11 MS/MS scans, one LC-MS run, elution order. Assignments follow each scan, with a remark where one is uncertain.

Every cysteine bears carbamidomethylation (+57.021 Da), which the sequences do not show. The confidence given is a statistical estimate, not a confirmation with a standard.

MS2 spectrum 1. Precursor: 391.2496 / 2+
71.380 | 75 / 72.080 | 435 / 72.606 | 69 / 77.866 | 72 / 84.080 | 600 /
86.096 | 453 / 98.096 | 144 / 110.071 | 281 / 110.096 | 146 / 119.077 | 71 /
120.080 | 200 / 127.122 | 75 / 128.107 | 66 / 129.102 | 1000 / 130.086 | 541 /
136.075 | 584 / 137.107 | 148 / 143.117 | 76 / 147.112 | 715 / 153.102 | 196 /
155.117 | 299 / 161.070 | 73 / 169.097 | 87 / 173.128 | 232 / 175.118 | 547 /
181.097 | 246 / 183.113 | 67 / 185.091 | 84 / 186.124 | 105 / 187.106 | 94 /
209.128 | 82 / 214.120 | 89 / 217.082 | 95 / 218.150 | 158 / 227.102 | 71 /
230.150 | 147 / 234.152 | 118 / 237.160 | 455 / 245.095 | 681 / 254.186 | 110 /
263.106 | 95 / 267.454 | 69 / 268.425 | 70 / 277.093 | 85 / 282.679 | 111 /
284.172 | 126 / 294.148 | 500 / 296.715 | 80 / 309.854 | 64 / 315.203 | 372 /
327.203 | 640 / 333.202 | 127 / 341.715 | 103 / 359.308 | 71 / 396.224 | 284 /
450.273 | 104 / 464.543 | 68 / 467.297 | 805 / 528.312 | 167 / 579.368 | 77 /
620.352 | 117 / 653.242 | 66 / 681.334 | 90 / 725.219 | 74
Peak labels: 72.080 is V immonium, 84.080 is K-17 immonium, 98.096 is a1, 129.102 is y1-18, 130.086 is y1-17, 147.112 is y1, 218.150 is y2, 234.152 is b4^2, 237.160 is b2-17, 254.186 is b2, 282.679 is b5^2, 315.203 is y3, 450.273 is b4-17, 467.297 is b4, 528.312 is y5
Candidate: (+26.02)-VKVNPAK
Probability correct: 0.85
Precursor error: -1.4 ppm

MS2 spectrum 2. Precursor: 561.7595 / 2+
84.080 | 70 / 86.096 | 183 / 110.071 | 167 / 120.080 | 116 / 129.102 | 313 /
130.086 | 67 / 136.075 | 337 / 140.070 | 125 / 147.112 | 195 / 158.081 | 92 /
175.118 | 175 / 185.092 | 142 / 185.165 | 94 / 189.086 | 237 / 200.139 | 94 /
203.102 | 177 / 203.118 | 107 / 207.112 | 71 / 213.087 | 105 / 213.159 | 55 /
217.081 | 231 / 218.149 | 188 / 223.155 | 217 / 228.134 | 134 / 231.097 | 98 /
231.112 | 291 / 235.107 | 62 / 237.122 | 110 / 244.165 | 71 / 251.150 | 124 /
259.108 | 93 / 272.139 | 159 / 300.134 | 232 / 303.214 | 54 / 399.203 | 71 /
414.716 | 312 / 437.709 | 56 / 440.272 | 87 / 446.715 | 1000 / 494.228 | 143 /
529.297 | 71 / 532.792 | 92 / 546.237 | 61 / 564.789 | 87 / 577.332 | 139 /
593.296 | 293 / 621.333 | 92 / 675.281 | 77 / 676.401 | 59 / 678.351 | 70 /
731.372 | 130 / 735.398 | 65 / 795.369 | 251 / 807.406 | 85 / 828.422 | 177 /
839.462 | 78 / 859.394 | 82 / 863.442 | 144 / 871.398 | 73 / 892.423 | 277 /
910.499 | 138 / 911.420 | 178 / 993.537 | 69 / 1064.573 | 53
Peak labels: 84.080 is K-17 immonium, 129.102 is y1-18, 130.086 is y1-17, 147.112 is y1, 200.139 is y2-18, 203.102 is a2, 213.087 is b2-18, 218.149 is y2, 231.097 is b2, 399.203 is internal PW(+15.99)V, 414.716 is y7-64^2, 437.709 is y7-18^2, 446.715 is y7^2, 494.228 is y4, 529.297 is y5-64, 546.237 is internal PW(+15.99)VM(+15.99), 593.296 is y5, 675.281 is internal PW(+15.99)VM(+15.99)E, 731.372 is y6-64, 795.369 is y6, 828.422 is y7-64, 892.423 is y7
Candidate: ETPW(+15.99)VM(+15.99)EAK
Probability correct: 0.75

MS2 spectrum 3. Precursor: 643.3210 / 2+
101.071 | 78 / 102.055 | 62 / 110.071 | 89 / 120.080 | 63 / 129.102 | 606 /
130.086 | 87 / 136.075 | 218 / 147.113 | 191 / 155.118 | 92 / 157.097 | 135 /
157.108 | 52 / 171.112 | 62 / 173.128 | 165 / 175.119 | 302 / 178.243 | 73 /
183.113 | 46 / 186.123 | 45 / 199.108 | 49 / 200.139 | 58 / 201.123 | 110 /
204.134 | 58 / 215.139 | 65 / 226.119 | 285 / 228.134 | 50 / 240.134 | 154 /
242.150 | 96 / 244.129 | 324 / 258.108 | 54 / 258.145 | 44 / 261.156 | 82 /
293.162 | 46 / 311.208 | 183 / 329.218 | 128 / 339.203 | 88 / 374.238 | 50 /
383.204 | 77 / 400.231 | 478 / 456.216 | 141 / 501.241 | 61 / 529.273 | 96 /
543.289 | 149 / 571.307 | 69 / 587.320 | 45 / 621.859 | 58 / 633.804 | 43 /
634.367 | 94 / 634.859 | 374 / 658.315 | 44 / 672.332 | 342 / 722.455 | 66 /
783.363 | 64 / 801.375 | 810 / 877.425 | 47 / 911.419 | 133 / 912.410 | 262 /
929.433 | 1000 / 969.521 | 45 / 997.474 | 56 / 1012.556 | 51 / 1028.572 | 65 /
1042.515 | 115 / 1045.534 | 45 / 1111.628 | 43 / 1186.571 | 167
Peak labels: 101.071 is Q immonium, 102.055 is E immonium, 129.102 is a2, 157.097 is b2, 157.108 is y1-18, 173.128 is internal SI-28, 175.119 is y1, 183.113 is internal SI-18, 201.123 is internal SI, 226.119 is b3-18, 240.134 is internal GSI-18, 242.150 is internal IQ, 244.129 is b3, 258.108 is internal QE, 258.145 is internal GSI, 339.203 is b4-18, 383.204 is y3-17, 400.231 is y3, 456.216 is y7-18^2, 543.289 is y4, 672.332 is y5, 783.363 is y6-18, 801.375 is y6, 911.419 is y7-18, 912.410 is y7-17, 929.433 is y7, 1042.515 is y8, 1186.571 is y10
Candidate: VGSIQEEE(+14.02)PQR
Probability correct: 0.55
Other candidates: VGSIQEE(+14.02)EPQR (0.25); VGSIQE(+14.02)EEPQR (0.05)
Same sequence; the site is what is uncertain.

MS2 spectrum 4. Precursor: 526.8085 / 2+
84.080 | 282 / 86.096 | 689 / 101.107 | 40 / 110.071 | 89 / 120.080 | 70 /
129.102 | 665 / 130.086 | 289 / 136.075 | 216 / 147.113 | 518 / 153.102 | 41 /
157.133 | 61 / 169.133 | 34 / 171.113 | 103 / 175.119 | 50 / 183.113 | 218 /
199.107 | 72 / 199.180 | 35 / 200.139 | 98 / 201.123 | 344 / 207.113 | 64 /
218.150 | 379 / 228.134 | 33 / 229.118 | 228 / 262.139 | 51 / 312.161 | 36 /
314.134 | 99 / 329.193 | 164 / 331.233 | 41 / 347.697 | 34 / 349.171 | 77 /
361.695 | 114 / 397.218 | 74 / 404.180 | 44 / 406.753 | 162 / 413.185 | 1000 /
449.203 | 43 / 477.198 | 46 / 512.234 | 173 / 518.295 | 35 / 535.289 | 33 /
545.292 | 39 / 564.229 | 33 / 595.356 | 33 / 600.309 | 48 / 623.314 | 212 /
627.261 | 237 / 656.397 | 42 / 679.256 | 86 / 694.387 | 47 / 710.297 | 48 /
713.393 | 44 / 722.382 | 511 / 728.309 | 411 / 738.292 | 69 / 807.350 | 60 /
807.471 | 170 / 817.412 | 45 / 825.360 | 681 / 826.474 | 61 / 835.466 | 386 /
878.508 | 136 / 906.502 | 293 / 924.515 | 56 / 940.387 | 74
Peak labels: 84.080 is K-17 immonium, 86.096 is L/I immonium, 101.107 is K immonium, 129.102 is y1-18, 130.086 is y1-17, 147.113 is y1, 200.139 is y2-18, 201.123 is y2-17, 218.150 is y2, 312.161 is b5^2, 331.233 is y3, 361.695 is b6^2, 397.218 is b3, 406.753 is y7^2, 518.295 is precursor-17^2, 623.314 is b5, 656.397 is y6, 694.387 is a6, 722.382 is b6, 807.471 is a7, 835.466 is b7, 878.508 is a8, 906.502 is b8
Candidate: (+26.02)-VDRPEVIAK
Probability correct: 0.75

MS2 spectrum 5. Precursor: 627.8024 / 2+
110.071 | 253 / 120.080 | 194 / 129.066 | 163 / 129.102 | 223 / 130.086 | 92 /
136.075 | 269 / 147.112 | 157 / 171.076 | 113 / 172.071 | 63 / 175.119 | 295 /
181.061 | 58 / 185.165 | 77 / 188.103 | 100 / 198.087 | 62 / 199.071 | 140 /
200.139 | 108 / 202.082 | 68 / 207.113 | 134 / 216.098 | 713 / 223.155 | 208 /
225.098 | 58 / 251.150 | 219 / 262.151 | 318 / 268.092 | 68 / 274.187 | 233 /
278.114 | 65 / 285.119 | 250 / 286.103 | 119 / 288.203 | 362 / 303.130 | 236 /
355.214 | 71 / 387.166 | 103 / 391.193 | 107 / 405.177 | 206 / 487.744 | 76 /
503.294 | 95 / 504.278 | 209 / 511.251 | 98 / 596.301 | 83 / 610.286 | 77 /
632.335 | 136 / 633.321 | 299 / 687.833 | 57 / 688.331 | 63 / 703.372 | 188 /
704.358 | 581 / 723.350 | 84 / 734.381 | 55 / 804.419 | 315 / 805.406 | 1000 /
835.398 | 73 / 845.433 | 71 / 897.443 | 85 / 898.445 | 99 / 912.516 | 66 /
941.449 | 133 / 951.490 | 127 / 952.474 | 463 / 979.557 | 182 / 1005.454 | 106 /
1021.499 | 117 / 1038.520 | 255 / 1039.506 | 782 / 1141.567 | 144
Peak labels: 120.080 is F immonium, 175.119 is y1, 188.103 is a2, 198.087 is b2-18, 199.071 is b2-17, 202.082 is internal NS, 216.098 is b2, 262.151 is y2, 285.119 is b3-18, 286.103 is b3-17, 303.130 is b3, 391.193 is y3, 504.278 is y4, 511.251 is y9-18^2, 633.321 is y5, 704.358 is y6, 805.406 is y7, 952.474 is y8, 1021.499 is y9-18, 1039.506 is y9
Candidate: TNSFTAELQ(+0.98)SR
Probability correct: 0.99
Precursor error: +1.2 ppm

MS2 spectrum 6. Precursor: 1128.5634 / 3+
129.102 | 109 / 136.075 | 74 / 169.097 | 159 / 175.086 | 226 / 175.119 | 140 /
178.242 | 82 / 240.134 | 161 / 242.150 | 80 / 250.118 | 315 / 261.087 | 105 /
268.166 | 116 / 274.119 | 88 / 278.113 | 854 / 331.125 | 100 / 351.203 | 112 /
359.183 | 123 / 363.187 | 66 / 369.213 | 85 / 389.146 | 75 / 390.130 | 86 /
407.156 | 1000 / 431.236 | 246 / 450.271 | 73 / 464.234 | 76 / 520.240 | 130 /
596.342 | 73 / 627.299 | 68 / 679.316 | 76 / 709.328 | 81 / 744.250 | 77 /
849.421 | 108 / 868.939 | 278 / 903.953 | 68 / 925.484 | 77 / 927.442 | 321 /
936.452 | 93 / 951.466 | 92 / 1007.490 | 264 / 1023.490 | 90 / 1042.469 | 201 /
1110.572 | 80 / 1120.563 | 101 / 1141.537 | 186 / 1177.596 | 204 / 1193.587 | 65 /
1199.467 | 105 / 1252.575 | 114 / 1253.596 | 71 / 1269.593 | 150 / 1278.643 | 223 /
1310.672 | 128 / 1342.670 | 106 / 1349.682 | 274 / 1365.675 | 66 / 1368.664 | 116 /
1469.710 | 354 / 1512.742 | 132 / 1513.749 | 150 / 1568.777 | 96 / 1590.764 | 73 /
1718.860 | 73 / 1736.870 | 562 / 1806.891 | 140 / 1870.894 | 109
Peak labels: 136.075 is Y immonium, 169.097 is b2-18, 175.119 is y1, 240.134 is b3-18, 431.236 is y4, 709.328 is y6, 927.442 is y17-17^2, 951.466 is y8, 1120.563 is y20^2, 1368.664 is b13-17, 1512.742 is b28^2, 1590.764 is y29-17^2, 1806.891 is y17-64, 1870.894 is y17
Candidate: VSAW(+15.99)AGIINSELQKPTSVSLSM(+15.99)TNKYDAANR
Probability correct: 0.30

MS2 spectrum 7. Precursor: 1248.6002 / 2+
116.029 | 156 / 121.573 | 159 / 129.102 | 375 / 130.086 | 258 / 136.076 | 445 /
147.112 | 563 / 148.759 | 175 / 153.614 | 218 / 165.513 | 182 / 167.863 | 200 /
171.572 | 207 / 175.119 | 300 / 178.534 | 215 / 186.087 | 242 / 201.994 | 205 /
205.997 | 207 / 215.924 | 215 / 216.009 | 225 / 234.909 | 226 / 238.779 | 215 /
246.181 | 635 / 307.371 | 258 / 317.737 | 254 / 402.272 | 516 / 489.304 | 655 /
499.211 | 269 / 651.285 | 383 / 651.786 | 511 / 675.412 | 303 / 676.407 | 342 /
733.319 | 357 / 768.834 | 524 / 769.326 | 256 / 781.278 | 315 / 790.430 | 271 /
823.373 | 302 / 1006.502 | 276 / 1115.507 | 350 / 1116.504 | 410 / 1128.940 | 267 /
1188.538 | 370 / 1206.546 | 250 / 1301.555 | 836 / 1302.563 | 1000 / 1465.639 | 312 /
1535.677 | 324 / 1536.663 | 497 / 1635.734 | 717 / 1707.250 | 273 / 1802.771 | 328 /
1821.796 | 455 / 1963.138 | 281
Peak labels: 129.102 is y1-18, 130.086 is y1-17, 136.076 is Y immonium, 147.112 is y1, 246.181 is y2, 402.272 is y4, 489.304 is y5, 651.285 is b12^2, 651.786 is b12^2 iso1, 675.412 is y7, 790.430 is y8, 1115.507 is b10, 1116.504 is b22-18^2, 1301.555 is b12, 1302.563 is b12 iso1, 1535.677 is b14, 1802.771 is b17-18
Candidate: EDSAIRNEAEADYAVADSVSGVVK with an M+1 precursor
Probability correct: 0.45
Other candidates: EESAIRNDAEADYAVADSVSGVVK with an M+1 precursor (0.40)
Different peptides fit this precursor.

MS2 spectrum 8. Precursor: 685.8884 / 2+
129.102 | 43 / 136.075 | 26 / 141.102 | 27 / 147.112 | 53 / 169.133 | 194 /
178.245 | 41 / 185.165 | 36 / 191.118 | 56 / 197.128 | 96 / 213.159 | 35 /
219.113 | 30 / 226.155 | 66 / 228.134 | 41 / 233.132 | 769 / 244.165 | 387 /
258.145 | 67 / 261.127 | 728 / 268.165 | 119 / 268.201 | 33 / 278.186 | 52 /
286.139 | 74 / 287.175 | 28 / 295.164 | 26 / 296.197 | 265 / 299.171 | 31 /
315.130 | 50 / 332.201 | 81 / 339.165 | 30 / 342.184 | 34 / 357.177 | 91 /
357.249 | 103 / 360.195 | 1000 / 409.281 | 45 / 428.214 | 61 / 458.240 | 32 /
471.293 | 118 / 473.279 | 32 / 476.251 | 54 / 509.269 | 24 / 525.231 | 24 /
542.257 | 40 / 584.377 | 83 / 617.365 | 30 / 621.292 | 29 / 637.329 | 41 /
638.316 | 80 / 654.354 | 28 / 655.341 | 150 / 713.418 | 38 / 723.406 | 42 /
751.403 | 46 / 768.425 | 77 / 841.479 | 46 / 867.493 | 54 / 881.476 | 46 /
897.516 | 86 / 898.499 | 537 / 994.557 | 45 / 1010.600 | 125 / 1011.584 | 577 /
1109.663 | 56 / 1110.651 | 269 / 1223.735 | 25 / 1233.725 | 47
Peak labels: 129.102 is y1-18, 147.112 is y1, 185.165 is internal LV-28, 197.128 is b2-64, 213.159 is internal LV, 226.155 is y2-18, 228.134 is internal LN, 233.132 is a2, 244.165 is y2, 261.127 is b2, 296.197 is b3-64, 299.171 is internal LGQ, 315.130 is internal GQQ(+0.98), 332.201 is a3, 342.184 is b3-18, 357.177 is internal Q(+0.98)LN, 357.249 is y3, 360.195 is b3, 409.281 is b4-64, 428.214 is internal LGQQ(+0.98), 471.293 is y4, 473.279 is b4, 584.377 is y5, 713.418 is y6, 723.406 is b7-64, 841.479 is y7, 881.476 is y8-17, 898.499 is y8, 994.557 is y9-17, 1011.584 is y9, 1110.651 is y10, 1223.735 is y11
Candidate: M(+15.99)LVLGQQ(+0.98)LNLPK
Probability correct: 0.95
Precursor error: -1.2 ppm

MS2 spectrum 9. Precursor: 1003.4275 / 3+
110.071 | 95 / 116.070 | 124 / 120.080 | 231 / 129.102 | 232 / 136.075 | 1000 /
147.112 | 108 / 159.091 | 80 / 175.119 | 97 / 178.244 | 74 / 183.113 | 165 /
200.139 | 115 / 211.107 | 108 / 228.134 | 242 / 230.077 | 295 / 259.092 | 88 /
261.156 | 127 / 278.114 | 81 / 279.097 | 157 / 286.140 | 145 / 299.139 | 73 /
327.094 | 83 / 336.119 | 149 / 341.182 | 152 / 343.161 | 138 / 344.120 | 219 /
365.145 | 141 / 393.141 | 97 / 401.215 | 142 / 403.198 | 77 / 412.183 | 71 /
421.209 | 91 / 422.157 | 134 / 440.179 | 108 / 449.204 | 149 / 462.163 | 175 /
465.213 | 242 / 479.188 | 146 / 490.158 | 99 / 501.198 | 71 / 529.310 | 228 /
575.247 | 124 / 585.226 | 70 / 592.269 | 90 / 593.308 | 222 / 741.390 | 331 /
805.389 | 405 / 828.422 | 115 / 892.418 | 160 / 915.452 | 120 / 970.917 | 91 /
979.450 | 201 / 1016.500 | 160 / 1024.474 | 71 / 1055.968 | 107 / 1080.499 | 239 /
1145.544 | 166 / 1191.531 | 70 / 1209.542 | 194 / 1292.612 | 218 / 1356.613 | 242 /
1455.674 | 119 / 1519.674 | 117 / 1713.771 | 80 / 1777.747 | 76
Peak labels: 120.080 is F immonium, 129.102 is y1-18, 136.075 is Y immonium, 147.112 is y1, 200.139 is a2, 211.107 is b2-17, 228.134 is b2, 230.077 is internal ND, 259.092 is internal DE(+14.02), 261.156 is y2, 278.114 is internal GGY, 279.097 is internal YD, 286.140 is internal DGL, 336.119 is internal YDG, 341.182 is internal PDK, 343.161 is b3, 344.120 is internal NDGG, 393.141 is internal DGGY, 401.215 is y4-64, 403.198 is y7^2, 422.157 is internal YDE(+14.02), 440.179 is b5-17, 449.204 is internal YDGL, 465.213 is y4, 529.310 is y5-64, 593.308 is y5, 741.390 is y7-64, 805.389 is y7, 828.422 is y8-64, 892.418 is y8, 915.452 is y9-64, 970.917 is y16^2, 979.450 is y9, 1016.500 is y10-64, 1055.968 is y18^2, 1080.499 is y10, 1145.544 is y11-64, 1191.531 is y11-18, 1209.542 is y11, 1292.612 is y12-64, 1356.613 is y12, 1455.674 is y13-64, 1519.674 is y13, 1713.771 is y15-64, 1777.747 is y15
Candidate: INDGGYYDGLYDE(+14.02)YFETSSPDKGM(+15.99)NK
Probability correct: 0.70
Other candidates: INDGGYYDGLYD(+14.02)EYFETSSPDKGM(+15.99)NK (0.15)
Same sequence; the site is what is uncertain.

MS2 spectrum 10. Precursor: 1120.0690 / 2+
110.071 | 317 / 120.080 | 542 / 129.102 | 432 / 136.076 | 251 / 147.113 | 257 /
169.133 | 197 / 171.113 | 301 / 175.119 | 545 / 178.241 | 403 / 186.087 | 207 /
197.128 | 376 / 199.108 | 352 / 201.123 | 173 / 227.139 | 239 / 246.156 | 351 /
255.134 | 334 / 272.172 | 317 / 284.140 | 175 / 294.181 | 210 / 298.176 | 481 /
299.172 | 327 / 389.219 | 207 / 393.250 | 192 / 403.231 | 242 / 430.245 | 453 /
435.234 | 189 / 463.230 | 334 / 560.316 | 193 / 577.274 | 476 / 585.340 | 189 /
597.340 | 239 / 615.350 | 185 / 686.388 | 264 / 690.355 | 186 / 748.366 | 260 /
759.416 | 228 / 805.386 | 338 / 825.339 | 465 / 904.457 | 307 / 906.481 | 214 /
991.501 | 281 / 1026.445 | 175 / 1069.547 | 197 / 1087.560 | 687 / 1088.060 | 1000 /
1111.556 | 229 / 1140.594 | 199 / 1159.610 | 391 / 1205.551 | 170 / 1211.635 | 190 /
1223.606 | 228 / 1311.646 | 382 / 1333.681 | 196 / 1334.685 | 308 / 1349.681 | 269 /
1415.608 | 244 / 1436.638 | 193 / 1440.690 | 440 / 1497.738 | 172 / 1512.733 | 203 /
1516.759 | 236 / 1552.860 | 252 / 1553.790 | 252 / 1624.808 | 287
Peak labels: 120.080 is F immonium, 129.102 is y1-18, 136.076 is Y immonium, 147.113 is y1, 171.113 is a2, 199.108 is b2, 298.176 is b3, 389.219 is internal FGLA, 430.245 is y3, 585.340 is internal PVFGLA, 597.340 is b6-18, 615.350 is b6, 686.388 is b7, 759.416 is y6, 906.481 is y7, 1069.547 is y8, 1140.594 is y9, 1311.646 is y11, 1333.681 is b13, 1334.685 is b13 iso1, 1440.690 is y12, 1624.808 is y14
Candidate: TPVFGLAIEGNAYFSNKPWK
Probability correct: 0.90
Precursor error: -10.7 ppm
Cleavage: one end was not made by the enzyme

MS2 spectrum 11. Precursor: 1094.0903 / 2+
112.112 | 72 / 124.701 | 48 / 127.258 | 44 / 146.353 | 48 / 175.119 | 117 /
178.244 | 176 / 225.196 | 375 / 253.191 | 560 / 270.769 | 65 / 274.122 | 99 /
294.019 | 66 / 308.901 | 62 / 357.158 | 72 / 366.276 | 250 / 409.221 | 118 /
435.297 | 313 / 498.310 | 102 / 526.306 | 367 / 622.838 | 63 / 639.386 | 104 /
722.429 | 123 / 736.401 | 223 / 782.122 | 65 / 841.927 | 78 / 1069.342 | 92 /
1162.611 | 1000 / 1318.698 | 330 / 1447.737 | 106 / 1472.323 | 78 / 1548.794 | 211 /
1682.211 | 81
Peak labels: 112.112 is a1, 175.119 is y1, 225.196 is a2, 253.191 is b2, 274.122 is internal IC, 366.276 is b3, 409.221 is y3, 498.310 is a4, 526.306 is b4, 639.386 is b5, 722.429 is b6-18, 736.401 is y6, 1162.611 is y10, 1318.698 is y12, 1447.737 is y13, 1548.794 is y14
Candidate: (+26.02)-LIICITEGVPTLDVVEAYR
Probability correct: 0.90
Precursor error: +0.2 ppm
Organism: Prevotella intermedia

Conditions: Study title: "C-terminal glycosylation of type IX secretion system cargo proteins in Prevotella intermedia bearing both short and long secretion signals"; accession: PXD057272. Sample species: Prevotella intermedia ATCC 25611 = DSM 20706. The study characterises C-terminal glycosylation and signal cleavage of type IX secretion system cargo proteins in Prevotella intermedia, which carry short or long C-terminal signal domains. Membrane and outer membrane vesicle fractions were partially deglycosylated, separated by SDS-PAGE into gel segments and analysed by LC-MS/MS; culture fluid proteins below 10 kDa were analysed to locate cleavage sites. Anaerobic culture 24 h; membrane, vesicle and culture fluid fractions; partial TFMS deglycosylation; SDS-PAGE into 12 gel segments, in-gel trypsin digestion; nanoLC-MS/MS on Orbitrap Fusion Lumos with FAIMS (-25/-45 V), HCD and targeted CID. The sample: strain: ATCC 25611; medium: brain-heart infusion and tryptic soy broth with hemin, vitamin K and cysteine; time: 24 h growth. Cleaved with trypsin. Data acquired on Orbitrap Fusion Lumos.